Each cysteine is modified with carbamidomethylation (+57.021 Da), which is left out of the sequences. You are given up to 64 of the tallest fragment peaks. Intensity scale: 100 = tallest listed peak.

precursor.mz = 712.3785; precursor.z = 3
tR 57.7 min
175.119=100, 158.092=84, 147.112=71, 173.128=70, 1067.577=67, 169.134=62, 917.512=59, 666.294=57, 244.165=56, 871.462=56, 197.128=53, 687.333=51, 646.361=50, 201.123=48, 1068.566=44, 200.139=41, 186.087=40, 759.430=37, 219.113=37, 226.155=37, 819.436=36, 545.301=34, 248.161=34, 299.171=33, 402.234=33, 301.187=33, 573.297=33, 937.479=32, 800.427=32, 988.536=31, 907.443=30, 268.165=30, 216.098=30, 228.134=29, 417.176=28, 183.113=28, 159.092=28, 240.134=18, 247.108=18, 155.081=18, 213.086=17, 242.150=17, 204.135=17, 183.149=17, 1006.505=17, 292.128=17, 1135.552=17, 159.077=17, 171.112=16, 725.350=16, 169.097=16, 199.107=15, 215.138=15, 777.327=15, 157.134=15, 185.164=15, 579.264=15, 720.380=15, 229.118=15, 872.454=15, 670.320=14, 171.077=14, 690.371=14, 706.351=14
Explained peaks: 147.112 is y1 | 248.161 is y2 | 402.234 is y4 | 573.297 is y6 | 687.333 is y7 | 800.427 is y8 | 871.462 is y9 | 1067.577 is y11 | 200.139 is b2 | 725.350 is b6 | 670.320 is y7-NH3 | 183.113 is b2-NH3 | 268.165 is internal PVA | 299.171 is internal AIN
Peptide call: AKNTFYETLPVAINGNGPTK
Confidence: high, 99%
Formula: C96H151N25O30 | Monoisotopic mass: 2134.1059 Da | Share of listed intensity explained: 26% | Protein match: Procollagen-lysine,2-oxoglutarate 5-dioxygenase 2 (PLOD2, O00469) | Position in protein: 240-259 | Organism: Homo sapiens | Residues the ladder does not order: A1-K2, N3-Y6, E7-L9, P10-V11, G15-N16, G17-P18

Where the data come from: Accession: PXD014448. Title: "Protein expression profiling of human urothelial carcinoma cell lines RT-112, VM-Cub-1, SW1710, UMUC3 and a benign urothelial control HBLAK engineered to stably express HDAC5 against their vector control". Organism(s): Homo sapiens. The sample was digested using trypsin. Peptides were fragmented with HCD and the spectra were recorded on Q Exactive.